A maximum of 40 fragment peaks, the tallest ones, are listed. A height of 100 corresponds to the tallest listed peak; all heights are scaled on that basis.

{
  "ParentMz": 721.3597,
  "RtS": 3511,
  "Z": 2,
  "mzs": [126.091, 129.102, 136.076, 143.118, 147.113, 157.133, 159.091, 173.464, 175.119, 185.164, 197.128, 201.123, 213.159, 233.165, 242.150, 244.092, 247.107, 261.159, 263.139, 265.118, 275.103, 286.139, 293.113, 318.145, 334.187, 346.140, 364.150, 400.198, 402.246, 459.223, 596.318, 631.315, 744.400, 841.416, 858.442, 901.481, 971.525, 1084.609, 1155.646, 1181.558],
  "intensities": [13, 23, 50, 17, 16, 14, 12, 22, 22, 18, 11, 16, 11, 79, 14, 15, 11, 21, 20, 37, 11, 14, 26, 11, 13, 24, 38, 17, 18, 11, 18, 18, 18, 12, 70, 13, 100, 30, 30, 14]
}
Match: FLGDAVENPVHPF [0.75] or something else [0.25]
Precursor neutral mass: 1440.705 Da
Fragment ions:
mz,ion
263.14,y2+ +PF
400.20,y3+ +H
596.32,y5+ +PV
1181.56,y11+
261.16,b2+ +FL
233.17,a2+

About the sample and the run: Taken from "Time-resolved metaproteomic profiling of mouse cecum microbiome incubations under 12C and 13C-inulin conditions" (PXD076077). Proteins were digested with trypsin. Peptides were fragmented with HCD and the spectra were recorded on Orbitrap Fusion.